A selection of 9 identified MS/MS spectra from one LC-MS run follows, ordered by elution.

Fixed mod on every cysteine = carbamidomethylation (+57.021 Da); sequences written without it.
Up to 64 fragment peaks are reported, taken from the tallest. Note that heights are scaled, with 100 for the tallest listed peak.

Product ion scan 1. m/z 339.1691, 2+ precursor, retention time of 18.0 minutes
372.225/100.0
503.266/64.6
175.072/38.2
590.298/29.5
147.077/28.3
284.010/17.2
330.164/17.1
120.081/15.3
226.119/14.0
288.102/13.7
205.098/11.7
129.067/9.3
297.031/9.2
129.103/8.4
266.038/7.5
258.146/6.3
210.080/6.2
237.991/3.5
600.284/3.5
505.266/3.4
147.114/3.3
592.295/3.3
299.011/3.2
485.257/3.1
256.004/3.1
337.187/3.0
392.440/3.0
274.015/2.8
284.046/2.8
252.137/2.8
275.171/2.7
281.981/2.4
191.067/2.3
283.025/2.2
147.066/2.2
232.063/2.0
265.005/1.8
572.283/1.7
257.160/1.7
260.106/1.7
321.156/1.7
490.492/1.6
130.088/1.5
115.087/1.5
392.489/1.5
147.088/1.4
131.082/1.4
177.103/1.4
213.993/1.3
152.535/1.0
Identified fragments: 147.11 y1, 275.17 y2, 372.23 y3, 503.27 y4, 252.14 y4++, 590.30 y5, 175.07 b2, 129.10 y1-H2O, 130.09 y1-NH3, 257.16 y2-H2O, 258.15 y2-NH3, 485.26 y4-H2O, 572.28 y5-H2O, 288.10 b3-H2O, 147.08 a2, 330.16 p-H2O++, 226.12 PQ internal
Ranked matches:
1. SSMPQK	almost certain, 99%
Molecular formula: C27H48N8O10S

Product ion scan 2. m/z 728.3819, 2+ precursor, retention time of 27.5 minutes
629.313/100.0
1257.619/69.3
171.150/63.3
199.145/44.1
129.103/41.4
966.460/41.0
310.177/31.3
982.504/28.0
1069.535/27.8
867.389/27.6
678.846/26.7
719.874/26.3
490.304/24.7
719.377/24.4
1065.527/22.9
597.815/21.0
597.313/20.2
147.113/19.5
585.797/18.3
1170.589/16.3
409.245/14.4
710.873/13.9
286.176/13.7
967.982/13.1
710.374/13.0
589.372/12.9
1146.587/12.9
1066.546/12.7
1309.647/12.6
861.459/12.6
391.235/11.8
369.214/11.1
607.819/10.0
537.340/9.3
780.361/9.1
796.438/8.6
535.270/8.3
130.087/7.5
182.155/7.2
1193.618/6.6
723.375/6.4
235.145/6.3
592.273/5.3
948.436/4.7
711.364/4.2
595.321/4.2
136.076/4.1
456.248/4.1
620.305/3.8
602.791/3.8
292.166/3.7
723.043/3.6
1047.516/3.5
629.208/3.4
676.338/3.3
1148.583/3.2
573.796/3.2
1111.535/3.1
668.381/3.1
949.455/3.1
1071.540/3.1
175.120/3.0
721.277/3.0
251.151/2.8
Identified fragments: 147.11 y1, 310.18 y2, 409.25 y3, 537.34 y4, 668.38 y5, 796.44 y6, 982.50 y8, 1069.54 y9, 535.27 y9++, 1170.59 y10, 585.80 y10++, 1257.62 y11, 629.31 y11++, 678.85 y12++, 199.15 b2, 286.18 b3, 1047.52 b10, 1146.59 b11, 573.80 b11++, 1309.65 b12, 129.10 y1-H2O, 130.09 y1-NH3, 292.17 y2-H2O, 391.24 y3-H2O, 620.31 y11-H2O++, 369.21 b4-H2O, 456.25 b5-H2O, 171.15 a2, 719.38 p-H2O++, 719.87 p-NH3++, 136.08 immonium Y
Ranked matches:
1. VVSTSGEQMKVYK	almost certain, 99%
Molecular formula: C63H106N16O21S

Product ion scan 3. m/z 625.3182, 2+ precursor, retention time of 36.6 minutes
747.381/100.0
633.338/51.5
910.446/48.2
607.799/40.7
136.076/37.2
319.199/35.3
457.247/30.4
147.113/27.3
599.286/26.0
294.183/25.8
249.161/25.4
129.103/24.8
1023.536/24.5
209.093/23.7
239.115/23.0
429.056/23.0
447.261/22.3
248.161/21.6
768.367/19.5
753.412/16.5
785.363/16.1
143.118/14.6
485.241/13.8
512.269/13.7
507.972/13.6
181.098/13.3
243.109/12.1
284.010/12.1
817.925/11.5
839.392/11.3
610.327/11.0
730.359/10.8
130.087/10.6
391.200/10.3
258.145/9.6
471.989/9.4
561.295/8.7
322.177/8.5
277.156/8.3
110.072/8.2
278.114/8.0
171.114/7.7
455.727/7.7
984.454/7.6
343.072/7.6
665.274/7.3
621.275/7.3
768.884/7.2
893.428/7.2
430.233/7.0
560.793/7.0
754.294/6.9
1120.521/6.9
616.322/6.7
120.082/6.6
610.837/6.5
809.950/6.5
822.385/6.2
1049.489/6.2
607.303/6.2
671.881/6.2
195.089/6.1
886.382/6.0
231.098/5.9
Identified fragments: 147.11 y1, 248.16 y2, 319.20 y3, 447.26 y4, 633.34 y5, 747.38 y6, 910.45 y7, 455.73 y7++, 1023.54 y8, 512.27 y8++, 560.79 y9++, 129.10 y1-H2O, 130.09 y1-NH3, 430.23 y4-NH3, 730.36 y6-NH3, 209.09 b2-H2O, 322.18 b3-H2O, 485.24 b4-H2O, 599.29 b5-H2O, 785.36 b6-H2O, 984.45 b8-H2O, 249.16 LY-CO internal, 277.16 LY internal, 278.11 YN internal, 391.20 LYN internal, 136.08 immonium Y, 561.30 y9++ isotope
Ranked matches:
1. EPLYNWQATK	almost certain, 99%
Molecular formula: C58H84N14O17

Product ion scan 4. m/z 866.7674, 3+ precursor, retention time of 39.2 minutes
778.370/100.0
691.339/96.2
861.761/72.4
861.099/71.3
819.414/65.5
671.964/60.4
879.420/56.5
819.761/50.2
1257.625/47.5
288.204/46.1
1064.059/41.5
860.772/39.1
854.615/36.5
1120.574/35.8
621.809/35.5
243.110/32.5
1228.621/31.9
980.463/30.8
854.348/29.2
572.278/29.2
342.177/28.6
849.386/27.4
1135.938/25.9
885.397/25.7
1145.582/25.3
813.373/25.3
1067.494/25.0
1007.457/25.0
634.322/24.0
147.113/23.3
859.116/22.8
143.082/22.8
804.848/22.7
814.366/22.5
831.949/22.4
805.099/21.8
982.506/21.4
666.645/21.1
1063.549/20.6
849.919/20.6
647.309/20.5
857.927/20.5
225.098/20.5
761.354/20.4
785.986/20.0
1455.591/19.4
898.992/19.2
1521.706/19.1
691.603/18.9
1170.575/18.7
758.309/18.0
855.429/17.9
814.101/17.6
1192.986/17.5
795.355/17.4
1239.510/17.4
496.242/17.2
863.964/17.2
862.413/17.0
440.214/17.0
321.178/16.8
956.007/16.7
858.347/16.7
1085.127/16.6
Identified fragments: 147.11 y1, 982.51 y8, 1170.58 y10, 1257.63 y11, 956.01 y17++, 1063.55 y19++, 1120.57 y20++, 1228.62 y22++, 819.41 y22+++, 143.08 b2, 572.28 b11++, 621.81 b12++, 860.77 p-H2O+++, 861.10 p-NH3+++, 1064.06 y19++ isotope
Ranked matches:
1. AASENSQDALRVVSTSGEQMKVYK	highly likely, 90%
Molecular formula: C108H180N32O40S

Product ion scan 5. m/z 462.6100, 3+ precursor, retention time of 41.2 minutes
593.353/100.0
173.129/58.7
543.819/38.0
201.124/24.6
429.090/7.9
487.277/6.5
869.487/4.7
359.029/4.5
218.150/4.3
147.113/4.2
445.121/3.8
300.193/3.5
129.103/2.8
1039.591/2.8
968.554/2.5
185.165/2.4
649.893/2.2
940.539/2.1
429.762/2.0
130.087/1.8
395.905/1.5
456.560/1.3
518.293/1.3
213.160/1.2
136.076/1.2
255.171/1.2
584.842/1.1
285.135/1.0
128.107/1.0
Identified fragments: 147.11 y1, 218.15 y2, 518.29 y5, 429.76 y8++, 487.28 y9++, 543.82 y10++, 593.35 y11++, 395.91 y11+++, 649.89 y12++, 201.12 b2, 300.19 b3, 584.84 b11++, 129.10 y1-H2O, 130.09 y1-NH3, 173.13 a2, 185.17 LV-CO internal, 213.16 LV internal
Ranked matches:
1. SLVLDRLASNVAK	almost certain, 99%
Molecular formula: C60H108N18O19

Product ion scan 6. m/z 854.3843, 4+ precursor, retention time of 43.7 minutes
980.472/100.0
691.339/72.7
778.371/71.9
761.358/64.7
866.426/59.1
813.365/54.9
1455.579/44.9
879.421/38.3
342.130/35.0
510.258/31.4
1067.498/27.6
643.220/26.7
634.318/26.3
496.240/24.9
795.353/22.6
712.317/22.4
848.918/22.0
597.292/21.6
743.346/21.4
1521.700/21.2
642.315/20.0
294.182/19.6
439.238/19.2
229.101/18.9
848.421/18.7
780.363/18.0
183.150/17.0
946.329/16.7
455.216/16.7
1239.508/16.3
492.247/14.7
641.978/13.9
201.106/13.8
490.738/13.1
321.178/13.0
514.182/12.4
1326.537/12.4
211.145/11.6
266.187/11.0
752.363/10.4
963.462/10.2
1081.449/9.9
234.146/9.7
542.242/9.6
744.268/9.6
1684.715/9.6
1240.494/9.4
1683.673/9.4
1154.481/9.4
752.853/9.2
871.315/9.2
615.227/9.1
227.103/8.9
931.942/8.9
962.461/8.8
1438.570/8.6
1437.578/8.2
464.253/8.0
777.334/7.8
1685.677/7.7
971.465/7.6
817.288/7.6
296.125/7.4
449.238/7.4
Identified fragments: 234.15 y2, 321.18 y3, 449.24 y4, 634.32 y6, 691.34 y7, 778.37 y8, 879.42 y9, 980.47 y10, 490.74 y10++, 1067.50 y11, 1521.70 y15, 761.36 y15++, 866.43 y17++, 931.94 y18++, 510.26 b5, 597.29 b6, 712.32 b7, 813.37 b8, 1154.48 b11, 1326.54 b13, 1455.58 b14, 1683.67 b16, 962.46 y10-H2O, 971.47 y19-H2O++, 296.13 b3-H2O, 492.25 b5-H2O, 795.35 b8-H2O, 1437.58 b14-H2O, 183.15 PI-CO internal, 201.11 PM-CO internal, 211.15 PI internal, 227.10 EP internal, 229.10 PM internal, 294.18 PPV internal, 342.13 PDE internal, 439.24 PMPI internal, 455.22 IPED internal, 496.24 PPVSD internal, 514.18 PDEGD internal, 643.22 PDEGDE internal, 963.46 y10-H2O isotope, 1438.57 b14-H2O isotope
Ranked matches:
1. ESPPVSDTPDEGDEPMPIPEDLSTTSGGQQSSK	almost certain, 99%
Molecular formula: C140H220N36O61S

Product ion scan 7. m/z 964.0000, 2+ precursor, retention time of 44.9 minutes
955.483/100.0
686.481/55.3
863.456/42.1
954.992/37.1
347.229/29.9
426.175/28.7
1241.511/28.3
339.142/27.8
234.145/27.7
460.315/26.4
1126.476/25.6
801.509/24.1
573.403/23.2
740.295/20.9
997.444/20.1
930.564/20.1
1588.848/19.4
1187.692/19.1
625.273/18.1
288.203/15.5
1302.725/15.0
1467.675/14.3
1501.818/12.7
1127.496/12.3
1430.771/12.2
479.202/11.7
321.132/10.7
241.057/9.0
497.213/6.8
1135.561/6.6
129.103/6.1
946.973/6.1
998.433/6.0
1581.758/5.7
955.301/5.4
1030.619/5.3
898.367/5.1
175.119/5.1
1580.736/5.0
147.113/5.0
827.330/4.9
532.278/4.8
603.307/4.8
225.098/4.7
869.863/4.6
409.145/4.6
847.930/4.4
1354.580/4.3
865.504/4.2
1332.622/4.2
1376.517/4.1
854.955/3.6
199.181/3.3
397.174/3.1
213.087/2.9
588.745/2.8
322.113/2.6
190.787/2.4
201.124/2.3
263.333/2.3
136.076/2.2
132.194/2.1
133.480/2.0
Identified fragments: 147.11 y1, 234.15 y2, 347.23 y3, 460.32 y4, 573.40 y5, 686.48 y6, 801.51 y7, 930.56 y8, 1187.69 y11, 1302.73 y12, 1430.77 y13, 1501.82 y14, 1588.85 y15, 863.46 y16++, 339.14 b3, 426.18 b4, 497.21 b5, 625.27 b6, 740.30 b7, 827.33 b8, 898.37 b9, 997.44 b10, 1126.48 b11, 1241.51 b12, 1354.58 b13, 1467.68 b14, 1580.74 b15, 129.10 y1-H2O, 854.96 y16-NH3++, 321.13 b3-H2O, 322.11 b3-NH3, 409.15 b4-NH3, 479.20 b5-H2O, 954.99 p-H2O++, 955.48 p-NH3++, 201.12 LS internal, 225.10 HS internal
Ranked matches:
1. SNHSAQDSAVEN(deam)LLLLSK	almost certain, 99%
Molecular formula: C81H135N23O31

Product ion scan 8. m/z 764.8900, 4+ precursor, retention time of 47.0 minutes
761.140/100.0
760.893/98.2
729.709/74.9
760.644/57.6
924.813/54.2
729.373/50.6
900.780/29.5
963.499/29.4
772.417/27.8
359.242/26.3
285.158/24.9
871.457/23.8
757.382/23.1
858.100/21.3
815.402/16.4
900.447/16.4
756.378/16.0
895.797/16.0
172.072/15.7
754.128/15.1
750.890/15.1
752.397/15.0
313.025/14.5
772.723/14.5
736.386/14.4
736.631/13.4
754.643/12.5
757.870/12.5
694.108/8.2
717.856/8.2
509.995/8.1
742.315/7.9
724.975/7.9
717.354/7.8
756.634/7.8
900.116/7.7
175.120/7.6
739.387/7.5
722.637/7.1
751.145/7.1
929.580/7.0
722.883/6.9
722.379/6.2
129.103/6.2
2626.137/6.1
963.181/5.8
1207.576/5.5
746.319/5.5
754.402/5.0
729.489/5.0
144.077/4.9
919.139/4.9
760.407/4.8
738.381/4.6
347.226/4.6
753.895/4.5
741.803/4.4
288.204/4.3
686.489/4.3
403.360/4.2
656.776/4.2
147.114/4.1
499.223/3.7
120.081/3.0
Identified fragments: 175.12 y1, 288.20 y2, 359.24 y3, 772.42 y14++, 729.37 y19+++, 815.40 y21+++, 858.10 y22+++, 895.80 y23+++, 924.81 y24+++, 736.39 y26++++, 172.07 b2, 285.16 b3, 871.46 b8, 757.38 b13++, 900.12 b24+++, 144.08 a2, 760.64 p-NH3++++, 729.71 y19+++ isotope, 736.63 y26++++ isotope, 760.89 p-NH3++++ isotope, 761.14 p-NH3++++ 2nd isotope, 900.45 b24+++ isotope, 900.78 b24+++ 2nd isotope
Ranked matches:
1. NGLSLKEEHRAYDLLRAASENSQDALR	highly likely, 90%
Molecular formula: C128H210N42O45

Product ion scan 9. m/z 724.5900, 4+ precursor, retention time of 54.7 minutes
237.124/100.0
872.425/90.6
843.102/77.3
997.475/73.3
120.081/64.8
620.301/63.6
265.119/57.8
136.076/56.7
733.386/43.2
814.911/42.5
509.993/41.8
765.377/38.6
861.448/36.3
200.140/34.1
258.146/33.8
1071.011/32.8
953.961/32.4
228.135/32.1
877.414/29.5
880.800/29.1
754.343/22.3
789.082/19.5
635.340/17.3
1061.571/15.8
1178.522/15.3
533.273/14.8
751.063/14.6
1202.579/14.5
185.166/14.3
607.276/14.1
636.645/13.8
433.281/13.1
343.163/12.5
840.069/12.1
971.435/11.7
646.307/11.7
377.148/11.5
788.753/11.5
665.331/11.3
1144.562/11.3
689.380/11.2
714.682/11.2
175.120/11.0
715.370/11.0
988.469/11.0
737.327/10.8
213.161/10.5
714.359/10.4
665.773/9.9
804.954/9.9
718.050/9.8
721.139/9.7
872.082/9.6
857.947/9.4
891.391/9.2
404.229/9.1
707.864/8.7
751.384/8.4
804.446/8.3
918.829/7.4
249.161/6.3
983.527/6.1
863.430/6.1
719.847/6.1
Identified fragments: 433.28 y4, 635.34 y6, 707.86 y13++, 765.38 y14++, 814.91 y15++, 872.43 y16++, 953.96 y17++, 997.48 y18++, 1071.01 y19++, 877.41 y23+++, 265.12 b2, 607.28 b5, 754.34 b6, 863.43 y16-H2O++, 988.47 y18-H2O++, 237.12 a2, 719.85 p-H2O++++, 200.14 LN-CO internal, 228.14 LN internal, 343.16 LND internal, 377.15 NDF internal, 120.08 immonium F, 136.08 immonium Y
Ranked matches:
1. TYLNDFFSYDVDSDHVDIISDGTKK with an M+1 precursor	highly likely, 85%
Molecular formula: C129H188N30O46

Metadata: Sample source (organism): Homo sapiens. The digesting enzyme was trypsin. Fragmented using HCD.